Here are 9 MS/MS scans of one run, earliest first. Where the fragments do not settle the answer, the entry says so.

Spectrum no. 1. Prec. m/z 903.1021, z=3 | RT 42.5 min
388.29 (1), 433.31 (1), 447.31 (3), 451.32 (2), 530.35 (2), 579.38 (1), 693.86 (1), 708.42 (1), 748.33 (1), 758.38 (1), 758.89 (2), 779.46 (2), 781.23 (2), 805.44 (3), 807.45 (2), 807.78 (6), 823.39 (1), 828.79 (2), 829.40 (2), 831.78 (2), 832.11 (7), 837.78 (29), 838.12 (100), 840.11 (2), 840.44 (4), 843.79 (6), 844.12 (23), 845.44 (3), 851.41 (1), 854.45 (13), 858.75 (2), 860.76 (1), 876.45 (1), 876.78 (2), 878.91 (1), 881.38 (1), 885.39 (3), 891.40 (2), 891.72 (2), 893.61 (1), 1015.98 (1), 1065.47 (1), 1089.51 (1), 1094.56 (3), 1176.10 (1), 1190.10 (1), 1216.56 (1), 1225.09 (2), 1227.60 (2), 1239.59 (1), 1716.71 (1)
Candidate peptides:
#1 [TMTpro]-RK[TMTpro]PS[Phospho]C[Carbamidomethyl]S[Phospho]EGEEAEQK[TMTpro], probability 90%
Monoisotopic mass: 2706.2907 Da
Precursor mass error: -2.3 ppm
Intensity explained: 9%
Species: Mus musculus
Annotated peaks: y1 at 451.32, y2 at 579.38, y3 at 708.42, y4 at 779.46, y7 at 1094.56, b2 at 893.61, b2++ at 447.31, y12-H3PO4 at 1716.71, b4-H3PO4++ at 530.35, b6-H3PO4++ at 693.86, b7-H3PO4++ at 758.38, b9-H3PO4++ at 851.41, b9-H2O++ at 891.40, b12-H3PO4++ at 1015.98, b7-H3PO4++ isotope at 758.89

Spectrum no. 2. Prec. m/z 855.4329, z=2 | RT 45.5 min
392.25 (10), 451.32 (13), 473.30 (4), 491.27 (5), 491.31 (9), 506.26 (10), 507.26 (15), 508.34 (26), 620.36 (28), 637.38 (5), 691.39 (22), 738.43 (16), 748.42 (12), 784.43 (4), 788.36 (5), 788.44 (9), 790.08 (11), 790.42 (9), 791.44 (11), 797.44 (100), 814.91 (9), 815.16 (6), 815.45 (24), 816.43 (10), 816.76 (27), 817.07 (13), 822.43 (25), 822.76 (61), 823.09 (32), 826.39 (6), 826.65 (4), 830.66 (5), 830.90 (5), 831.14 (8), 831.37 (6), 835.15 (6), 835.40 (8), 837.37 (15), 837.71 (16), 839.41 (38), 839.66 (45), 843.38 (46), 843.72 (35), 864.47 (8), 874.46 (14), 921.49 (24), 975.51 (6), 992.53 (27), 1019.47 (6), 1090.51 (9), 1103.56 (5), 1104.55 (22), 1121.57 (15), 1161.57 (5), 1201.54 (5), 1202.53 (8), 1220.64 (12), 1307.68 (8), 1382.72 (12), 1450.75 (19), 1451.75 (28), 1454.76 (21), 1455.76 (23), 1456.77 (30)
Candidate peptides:
#1 [TMTpro]-SVEAGGS[Phospho]TEGK[TMTpro], probability 98%
Monoisotopic mass: 1708.8530 Da
Precursor mass error: -1.0 ppm
Intensity explained: 28%
Species: Mus musculus
Annotated peaks: y1 at 451.32, y2 at 508.34, y3 at 637.38, y4 at 738.43, y7 at 1019.47, y8 at 1090.51, b1 at 392.25, b2 at 491.31, b3 at 620.36, b4 at 691.39, b5 at 748.42, b9 at 1202.53, y6-H3PO4 at 864.47, y7-H3PO4 at 921.49, y8-H3PO4 at 992.53, y9-H3PO4 at 1121.57, y9-H2O at 1201.54, y10-H3PO4 at 1220.64, b2-H2O at 473.30, b7-H3PO4 at 874.46, b8-H3PO4 at 975.51, b9-H3PO4 at 1104.55, b10-H3PO4 at 1161.57

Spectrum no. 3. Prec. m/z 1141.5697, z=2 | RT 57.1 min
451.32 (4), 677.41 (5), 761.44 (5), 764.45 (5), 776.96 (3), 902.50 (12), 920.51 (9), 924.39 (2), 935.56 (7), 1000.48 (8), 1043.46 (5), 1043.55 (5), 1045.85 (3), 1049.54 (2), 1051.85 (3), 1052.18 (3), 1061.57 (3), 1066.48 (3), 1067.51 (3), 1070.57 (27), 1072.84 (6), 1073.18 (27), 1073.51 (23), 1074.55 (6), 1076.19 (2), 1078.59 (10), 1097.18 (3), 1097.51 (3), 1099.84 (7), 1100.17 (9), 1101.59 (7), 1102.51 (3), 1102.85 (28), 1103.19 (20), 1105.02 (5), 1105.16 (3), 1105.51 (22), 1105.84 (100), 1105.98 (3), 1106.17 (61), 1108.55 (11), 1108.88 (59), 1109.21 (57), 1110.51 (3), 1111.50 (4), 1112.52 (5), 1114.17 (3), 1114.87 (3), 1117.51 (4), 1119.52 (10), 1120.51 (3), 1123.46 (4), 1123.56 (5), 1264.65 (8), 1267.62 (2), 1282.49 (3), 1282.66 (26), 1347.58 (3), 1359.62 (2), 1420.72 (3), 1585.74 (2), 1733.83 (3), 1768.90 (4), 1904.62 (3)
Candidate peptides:
#1 [TMTpro]-GRTS[Phospho]VDGFQGESPEK[TMTpro], probability 65%
#2 [TMTpro]-GRT[Phospho]SVDGFQGESPEK[TMTpro], probability 20%
Species: Mus musculus
Annotated peaks, taking the likeliest candidate: y1 at 451.32, y3 at 677.41, y4 at 764.45, y9 at 1282.66, b6 at 1000.48, y9-H2O at 1264.65, b6-H3PO4 at 902.50, b11-H3PO4 at 1420.72, b14-H3PO4 at 1733.83

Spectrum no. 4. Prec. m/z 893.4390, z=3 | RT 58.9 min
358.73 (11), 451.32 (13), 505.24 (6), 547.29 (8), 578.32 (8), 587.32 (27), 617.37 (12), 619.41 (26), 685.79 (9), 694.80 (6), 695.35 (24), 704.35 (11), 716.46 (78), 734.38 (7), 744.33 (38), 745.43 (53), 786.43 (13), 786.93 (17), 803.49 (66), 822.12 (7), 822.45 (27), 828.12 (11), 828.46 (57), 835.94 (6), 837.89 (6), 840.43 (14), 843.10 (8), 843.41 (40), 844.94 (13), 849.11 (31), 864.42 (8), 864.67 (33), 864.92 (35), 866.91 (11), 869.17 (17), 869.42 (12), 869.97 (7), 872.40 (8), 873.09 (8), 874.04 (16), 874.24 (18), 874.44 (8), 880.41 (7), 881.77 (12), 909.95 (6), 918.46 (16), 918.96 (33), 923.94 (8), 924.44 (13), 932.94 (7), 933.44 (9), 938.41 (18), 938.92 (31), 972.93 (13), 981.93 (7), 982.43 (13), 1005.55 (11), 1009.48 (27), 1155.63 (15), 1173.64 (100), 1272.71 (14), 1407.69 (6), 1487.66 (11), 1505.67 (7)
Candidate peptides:
#1 [TMTpro]-RS[Phospho]SQPS[Phospho]PTTVPASDSPPAK[TMTpro], probability 55%
#2 [TMTpro]-RSS[Phospho]QPS[Phospho]PTTVPASDSPPAK[TMTpro], probability 40%
Species: Mus musculus
Annotated peaks, taking the likeliest candidate: y1 at 451.32, y3 at 619.41, y4 at 716.46, y4++ at 358.73, y5 at 803.49, y7 at 1005.55, y9 at 1173.64, y9++ at 587.32, y10 at 1272.71, y13++ at 786.43, y15++ at 918.46, b4 at 843.41, b10 at 1505.67, b14++ at 938.41, b15++ at 981.93, y9-H2O at 1155.63, y9-H2O++ at 578.32, b3-H3PO4 at 617.37, b4-H3PO4 at 745.43, b6-H3PO4 at 1009.48, b6-H3PO4++ at 505.24, b9-H2O++ at 694.80, b10-H3PO4 at 1407.69, b10-H2O at 1487.66, b10-H3PO4++ at 704.35, b10-H2O++ at 744.33, b15-H3PO4++ at 932.94, b15-H2O++ at 972.93, y13++ isotope at 786.93, y15++ isotope at 918.96, b15-H3PO4++ isotope at 933.44, b14++ isotope at 938.92, b15++ isotope at 982.43

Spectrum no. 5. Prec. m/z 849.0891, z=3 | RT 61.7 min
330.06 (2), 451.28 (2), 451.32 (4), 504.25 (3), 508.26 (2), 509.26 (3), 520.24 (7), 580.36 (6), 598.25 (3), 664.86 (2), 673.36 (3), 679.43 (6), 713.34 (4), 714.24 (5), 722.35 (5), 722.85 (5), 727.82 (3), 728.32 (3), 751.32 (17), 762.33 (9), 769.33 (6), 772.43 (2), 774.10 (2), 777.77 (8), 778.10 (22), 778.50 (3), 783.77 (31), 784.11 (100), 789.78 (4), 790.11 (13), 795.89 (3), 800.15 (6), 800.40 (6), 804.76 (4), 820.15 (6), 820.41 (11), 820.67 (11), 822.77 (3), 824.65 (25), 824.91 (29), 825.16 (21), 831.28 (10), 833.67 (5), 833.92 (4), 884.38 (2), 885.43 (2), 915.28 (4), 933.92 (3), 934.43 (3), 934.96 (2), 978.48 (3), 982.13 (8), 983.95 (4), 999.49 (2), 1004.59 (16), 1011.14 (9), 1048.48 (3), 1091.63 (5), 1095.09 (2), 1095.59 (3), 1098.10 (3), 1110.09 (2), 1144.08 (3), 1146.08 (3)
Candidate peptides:
#1 [TMTpro]-SSRRSS[Phospho]S[Phospho]ELSPEVVEK[TMTpro], probability 10%
#2 [TMTpro]-S[Phospho]SRRSSS[Phospho]ELSPEVVEK[TMTpro], probability 10%
#3 [TMTpro]-SSRRS[Phospho]SS[Phospho]ELSPEVVEK[TMTpro], probability 10%
#4 [TMTpro]-SS[Phospho]RRSSS[Phospho]ELSPEVVEK[TMTpro], probability 10%
#5 something unlisted, probability 60%
Annotated peaks, taking the likeliest candidate: y1 at 451.32, y2 at 580.36, y3 at 679.43, y4 at 778.50, y6 at 1004.59, y7 at 1091.63, b9++ at 727.82, b12++ at 884.38, b13++ at 933.92, b7-NH3++ at 598.25, b10-H3PO4++ at 722.35, b10-H2O++ at 762.33, a2 at 451.28, b10-H3PO4++ isotope at 722.85, b9++ isotope at 728.32, b13++ isotope at 934.43

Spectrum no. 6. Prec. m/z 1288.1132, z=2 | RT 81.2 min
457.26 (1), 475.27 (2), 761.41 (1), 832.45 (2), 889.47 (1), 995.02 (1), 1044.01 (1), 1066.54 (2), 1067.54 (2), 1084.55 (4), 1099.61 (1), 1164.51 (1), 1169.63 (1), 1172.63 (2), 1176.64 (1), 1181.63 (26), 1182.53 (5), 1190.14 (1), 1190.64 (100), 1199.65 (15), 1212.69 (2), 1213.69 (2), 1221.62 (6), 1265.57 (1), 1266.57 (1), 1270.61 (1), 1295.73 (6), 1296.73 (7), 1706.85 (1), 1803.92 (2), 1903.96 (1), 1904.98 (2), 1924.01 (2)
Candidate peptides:
#1 [TMTpro]-SPSGGAAGPLLT[Phospho]PSQS[Phospho]LDGSRR, probability 45%
#2 [TMTpro]-SPSGGAAGPLLT[Phospho]PS[Phospho]QSLDGSRR, probability 25%
#3 [TMTpro]-SPSGGAAGPLLT[Phospho]PSQSLDGS[Phospho]RR, probability 15%
Species: Mus musculus
Annotated peaks, taking the likeliest candidate: y4 at 475.27, y10 at 1182.53, b6 at 761.41, b7 at 832.45, b8 at 889.47, b10 at 1099.61, b11 at 1212.69, y4-H2O at 457.26, y10-H3PO4 at 1084.55, y10-H2O at 1164.51, y11-H3PO4 at 1265.57, b12-H3PO4 at 1295.73, b11 isotope at 1213.69, y11-H3PO4 isotope at 1266.57, b12-H3PO4 isotope at 1296.73

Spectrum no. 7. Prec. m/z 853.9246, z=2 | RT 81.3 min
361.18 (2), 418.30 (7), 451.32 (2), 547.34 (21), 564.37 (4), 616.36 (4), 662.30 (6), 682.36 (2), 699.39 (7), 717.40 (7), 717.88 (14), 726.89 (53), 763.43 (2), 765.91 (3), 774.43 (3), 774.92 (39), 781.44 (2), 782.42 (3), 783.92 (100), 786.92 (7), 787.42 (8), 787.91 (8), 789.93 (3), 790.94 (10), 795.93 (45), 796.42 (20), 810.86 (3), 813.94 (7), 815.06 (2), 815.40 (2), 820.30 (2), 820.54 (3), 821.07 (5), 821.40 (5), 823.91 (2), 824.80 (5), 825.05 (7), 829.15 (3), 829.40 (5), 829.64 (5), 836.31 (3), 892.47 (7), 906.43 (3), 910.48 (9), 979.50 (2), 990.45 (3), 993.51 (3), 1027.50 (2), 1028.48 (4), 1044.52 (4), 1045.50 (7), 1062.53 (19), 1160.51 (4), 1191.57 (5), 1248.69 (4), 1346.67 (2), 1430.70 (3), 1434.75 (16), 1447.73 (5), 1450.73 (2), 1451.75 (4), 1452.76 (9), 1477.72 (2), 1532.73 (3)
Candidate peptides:
#1 [TMTpro]-LES[Phospho]FESLRGER, probability 90%
#2 [TMTpro]-LESFES[Phospho]LRGER, probability 10%
Monoisotopic mass: 1705.8361 Da
Precursor mass error: -0.9 ppm
Intensity explained: 24%
Species: Mus musculus
Annotated peaks, taking the likeliest candidate: y3 at 361.18, y6 at 717.40, y8 at 993.51, y9 at 1160.51, b1 at 418.30, b2 at 547.34, b5 at 990.45, b8 at 1346.67, b10 at 1532.73, y6-H2O at 699.39, y9-H3PO4 at 1062.53, y10-H3PO4 at 1191.57, b3-H3PO4 at 616.36, b4-H3PO4 at 763.43, b5-H3PO4 at 892.47, b6-H3PO4 at 979.50, b8-H3PO4 at 1248.69, b10-H3PO4 at 1434.75, b10-H3PO4++ at 717.88

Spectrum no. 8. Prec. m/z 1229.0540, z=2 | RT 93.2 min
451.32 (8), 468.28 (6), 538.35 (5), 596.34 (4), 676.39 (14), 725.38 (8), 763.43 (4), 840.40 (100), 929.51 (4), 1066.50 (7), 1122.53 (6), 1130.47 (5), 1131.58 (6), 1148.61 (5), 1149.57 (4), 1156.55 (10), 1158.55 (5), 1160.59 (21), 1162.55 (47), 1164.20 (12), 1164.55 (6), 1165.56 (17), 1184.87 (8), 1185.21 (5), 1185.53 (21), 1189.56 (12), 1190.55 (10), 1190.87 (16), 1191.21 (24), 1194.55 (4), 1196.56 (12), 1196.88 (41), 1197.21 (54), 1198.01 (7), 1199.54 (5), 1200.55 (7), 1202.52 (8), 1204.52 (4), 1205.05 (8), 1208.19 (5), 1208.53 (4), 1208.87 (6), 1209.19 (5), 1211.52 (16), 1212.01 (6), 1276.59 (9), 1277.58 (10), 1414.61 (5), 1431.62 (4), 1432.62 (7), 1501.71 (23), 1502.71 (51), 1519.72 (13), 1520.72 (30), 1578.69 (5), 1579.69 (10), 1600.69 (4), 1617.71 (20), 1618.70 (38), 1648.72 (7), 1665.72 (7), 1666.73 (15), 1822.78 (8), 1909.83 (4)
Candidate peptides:
#1 [TMTpro]-YQEDPEDSYFSSS[Phospho]SK[TMTpro], probability 50%
#2 [TMTpro]-YQEDPEDSYFSS[Phospho]SSK[TMTpro], probability 35%
#3 [TMTpro]-YQEDPEDSYFS[Phospho]SSSK[TMTpro], probability 5%
Species: Mus musculus
Annotated peaks, taking the likeliest candidate: y1 at 451.32, y2 at 538.35, y8 at 1276.59, y11 at 1617.71, b1 at 468.28, b2 at 596.34, b3 at 725.38, b4 at 840.40, b6 at 1066.50, b9 at 1431.62, b10 at 1578.69, b11 at 1665.72, y11-H3PO4 at 1519.72, b9-NH3 at 1414.61, b9 isotope at 1432.62, y11 isotope at 1618.70

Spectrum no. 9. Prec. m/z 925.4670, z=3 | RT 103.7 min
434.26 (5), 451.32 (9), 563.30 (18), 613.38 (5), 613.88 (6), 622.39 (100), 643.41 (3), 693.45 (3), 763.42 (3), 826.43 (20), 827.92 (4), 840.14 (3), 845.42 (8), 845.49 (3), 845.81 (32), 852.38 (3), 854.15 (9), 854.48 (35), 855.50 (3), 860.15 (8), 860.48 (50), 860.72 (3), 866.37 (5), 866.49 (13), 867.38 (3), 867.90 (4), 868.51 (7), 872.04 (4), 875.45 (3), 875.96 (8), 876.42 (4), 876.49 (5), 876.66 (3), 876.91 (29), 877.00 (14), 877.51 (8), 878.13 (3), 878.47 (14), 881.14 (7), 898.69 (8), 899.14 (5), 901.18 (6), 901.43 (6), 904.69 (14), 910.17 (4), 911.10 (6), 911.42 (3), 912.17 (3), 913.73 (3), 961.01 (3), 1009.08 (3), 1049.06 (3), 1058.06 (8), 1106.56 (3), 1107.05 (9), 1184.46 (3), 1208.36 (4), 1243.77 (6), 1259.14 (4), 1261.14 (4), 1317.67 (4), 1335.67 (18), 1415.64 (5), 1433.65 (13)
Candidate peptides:
#1 [TMTpro]-EEPPS[Phospho]PVETT[Phospho]PPRSLLEK[TMTpro], probability 70%
#2 [TMTpro]-EEPPS[Phospho]PVET[Phospho]TPPRSLLEK[TMTpro], probability 20%
Species: Mus musculus
Annotated peaks, taking the likeliest candidate: y1 at 451.32, y3 at 693.45, y8 at 1243.77, y8++ at 622.39, y10++ at 763.42, y16++ at 1106.56, b1 at 434.26, b2 at 563.30, y8-H2O++ at 613.38, y8-NH3++ at 613.88, b5-H3PO4 at 826.43, b10-H3PO4 at 1433.65

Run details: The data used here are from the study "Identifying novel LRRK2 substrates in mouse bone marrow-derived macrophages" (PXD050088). Origin (species): Mus musculus. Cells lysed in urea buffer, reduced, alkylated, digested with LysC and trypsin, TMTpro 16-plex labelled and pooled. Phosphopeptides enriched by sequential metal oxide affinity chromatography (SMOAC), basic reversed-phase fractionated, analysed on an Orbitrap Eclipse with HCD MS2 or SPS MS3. Recorded for this sample: material: bone marrow-derived macrophages. The digest was prepared with trypsin. Instrument: Orbitrap Eclipse; fragmentation: CID.